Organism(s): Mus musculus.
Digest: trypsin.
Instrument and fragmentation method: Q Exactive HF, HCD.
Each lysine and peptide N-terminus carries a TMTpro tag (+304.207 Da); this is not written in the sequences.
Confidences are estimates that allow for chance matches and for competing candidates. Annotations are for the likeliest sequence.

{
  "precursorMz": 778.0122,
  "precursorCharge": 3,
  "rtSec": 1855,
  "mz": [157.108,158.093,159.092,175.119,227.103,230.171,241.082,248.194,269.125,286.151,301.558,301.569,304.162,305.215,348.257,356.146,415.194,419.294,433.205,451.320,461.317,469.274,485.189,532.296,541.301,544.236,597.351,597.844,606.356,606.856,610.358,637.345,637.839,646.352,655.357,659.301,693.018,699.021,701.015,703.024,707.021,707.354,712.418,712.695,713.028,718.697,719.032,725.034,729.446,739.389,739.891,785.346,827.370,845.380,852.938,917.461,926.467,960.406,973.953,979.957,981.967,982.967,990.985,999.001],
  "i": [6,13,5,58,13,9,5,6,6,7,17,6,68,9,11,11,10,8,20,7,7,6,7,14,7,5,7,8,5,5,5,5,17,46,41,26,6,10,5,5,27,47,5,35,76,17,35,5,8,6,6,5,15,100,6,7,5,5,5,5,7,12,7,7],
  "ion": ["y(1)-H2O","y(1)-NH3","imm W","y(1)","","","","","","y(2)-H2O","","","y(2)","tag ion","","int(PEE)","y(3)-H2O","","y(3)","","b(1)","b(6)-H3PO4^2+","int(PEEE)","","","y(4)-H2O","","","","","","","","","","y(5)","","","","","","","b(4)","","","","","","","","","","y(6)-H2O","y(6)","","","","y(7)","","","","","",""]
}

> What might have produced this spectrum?
RGHGS[Phospho]RGS[Phospho]LDWPEEER, 99%

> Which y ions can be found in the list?
y1, y2, y3, y5, y6 and y7.

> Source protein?
Centrosomal protein of 170 kDa protein B (Cep170b, Q80U49), residues 1025 to 1040.

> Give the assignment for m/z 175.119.
For m/z 175.119, the assignment is y(1): the last residue (R), charge 1+.

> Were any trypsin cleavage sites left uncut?
The peptide has 2, after R1 and R6.